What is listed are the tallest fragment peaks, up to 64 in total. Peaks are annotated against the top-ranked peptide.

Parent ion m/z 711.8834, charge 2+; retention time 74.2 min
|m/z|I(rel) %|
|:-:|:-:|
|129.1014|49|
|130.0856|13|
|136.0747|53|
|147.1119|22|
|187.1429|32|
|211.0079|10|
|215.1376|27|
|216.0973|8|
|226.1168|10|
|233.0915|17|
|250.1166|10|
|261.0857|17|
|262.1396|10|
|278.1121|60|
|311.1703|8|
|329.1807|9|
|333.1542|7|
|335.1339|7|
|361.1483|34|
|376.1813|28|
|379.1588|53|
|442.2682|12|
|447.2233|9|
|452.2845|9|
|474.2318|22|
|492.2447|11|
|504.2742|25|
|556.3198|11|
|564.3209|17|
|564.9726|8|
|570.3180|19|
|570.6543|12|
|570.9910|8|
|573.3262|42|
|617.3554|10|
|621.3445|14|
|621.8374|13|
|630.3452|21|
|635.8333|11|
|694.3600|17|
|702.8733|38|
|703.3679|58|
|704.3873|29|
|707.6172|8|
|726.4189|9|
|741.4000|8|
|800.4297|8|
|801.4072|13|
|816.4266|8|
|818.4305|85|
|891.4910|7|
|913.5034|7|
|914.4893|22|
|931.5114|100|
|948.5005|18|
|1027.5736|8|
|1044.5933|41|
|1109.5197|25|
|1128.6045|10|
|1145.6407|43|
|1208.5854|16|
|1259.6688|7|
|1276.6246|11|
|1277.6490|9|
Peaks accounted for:
mz,ion
147.1119,y1 +K
262.1396,y2 +D
376.1813,y3 +N
504.2742,y4 +K
617.3554,y5 +L
704.3873,y6 +S
818.4305,y7 +N
931.5114,y8 +L
1044.5933,y9 +L
1145.6407,y10 +T
573.3262,y10++
1259.6688,y11 +N
630.3452,y11++
278.1121,b2 +YN
379.1588,b3 +T
492.2447,b4 +L
1276.6246,b11
129.1014,y1-H2O
130.0856,y1-NH3
800.4297,y7-H2O
801.4072,y7-NH3
913.5034,y8-H2O
914.4893,y8-NH3
1027.5736,y9-NH3
1128.6045,y10-NH3
564.3209,y10-H2O++
621.3445,y11-H2O++
621.8374,y11-NH3++
261.0857,b2-NH3
361.1483,b3-H2O
474.2318,b4-H2O
250.1166,a2
702.8733,precursor-H2O++
703.3679,precursor-NH3++
187.1429,internal TL-CO
215.1376,internal TL
216.0973,internal NT
311.1703,internal NTL-H2O
329.1807,internal NTL
136.0747,immonium Y
Possible identities:
1. YNTLLNSLKNDK - 99%
PTMs: none; Molecular formula: C62H103N17O21; Mass error: +0.6 ppm; Share of listed intensity explained: 80%; Bond coverage: 11 of 11; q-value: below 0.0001; From protein: Rubrerythrin (ABID13_001890, A0A3E2VDS5); Observed mass: 1421.752 Da; Order not shown by the fragments: none

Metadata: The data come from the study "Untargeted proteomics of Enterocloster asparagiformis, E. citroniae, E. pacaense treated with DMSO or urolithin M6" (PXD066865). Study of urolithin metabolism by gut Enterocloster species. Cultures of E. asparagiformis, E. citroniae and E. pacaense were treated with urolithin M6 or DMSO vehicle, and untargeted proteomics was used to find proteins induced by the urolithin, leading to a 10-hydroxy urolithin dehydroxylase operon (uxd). Sample details: material: cell lysate; treatment: vehicle (DMSO); time: 4 h. Peptides were generated by digestion with trypsin. For these measurements the instrument was Orbitrap Fusion.